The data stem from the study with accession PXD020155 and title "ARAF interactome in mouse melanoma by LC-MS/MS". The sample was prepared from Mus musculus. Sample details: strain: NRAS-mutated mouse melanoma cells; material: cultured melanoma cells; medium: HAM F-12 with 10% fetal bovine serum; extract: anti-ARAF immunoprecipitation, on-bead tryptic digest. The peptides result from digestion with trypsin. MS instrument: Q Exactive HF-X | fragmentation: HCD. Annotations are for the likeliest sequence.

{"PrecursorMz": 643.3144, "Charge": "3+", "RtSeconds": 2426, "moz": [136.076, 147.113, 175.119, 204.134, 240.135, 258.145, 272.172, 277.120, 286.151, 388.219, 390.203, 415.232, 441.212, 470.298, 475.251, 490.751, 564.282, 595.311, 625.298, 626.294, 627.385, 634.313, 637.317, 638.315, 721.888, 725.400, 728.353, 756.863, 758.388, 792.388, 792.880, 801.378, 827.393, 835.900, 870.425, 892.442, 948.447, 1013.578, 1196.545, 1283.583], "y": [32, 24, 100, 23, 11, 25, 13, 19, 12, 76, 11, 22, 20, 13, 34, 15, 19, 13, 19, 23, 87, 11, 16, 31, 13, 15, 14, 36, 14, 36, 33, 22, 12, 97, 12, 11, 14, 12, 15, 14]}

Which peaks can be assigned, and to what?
{"136.08": "imm Y", "147.11": "y(1)", "204.13": "y(2)", "240.14": "b(3)-H2O", "258.15": "b(3)", "388.22": "y(4)", "441.21": "b(9)^2", "475.25": "y(5)", "490.75": "b(10)^2", "564.28": "b(11)^2", "637.32": "p-H2O^3", "638.32": "y(6)", "728.35": "y(12)^2", "756.86": "y(13)^2", "792.39": "y(14)^2", "801.38": "y(7)", "827.39": "y(15)-NH3^2", "835.90": "y(15)^2", "892.44": "y(16)^2", "948.45": "y(8)"}

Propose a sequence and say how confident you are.
SGLSAGHRDVFYYSPSGK
Est. probability: 0.99

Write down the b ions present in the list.
b3, b9, b10 and b11.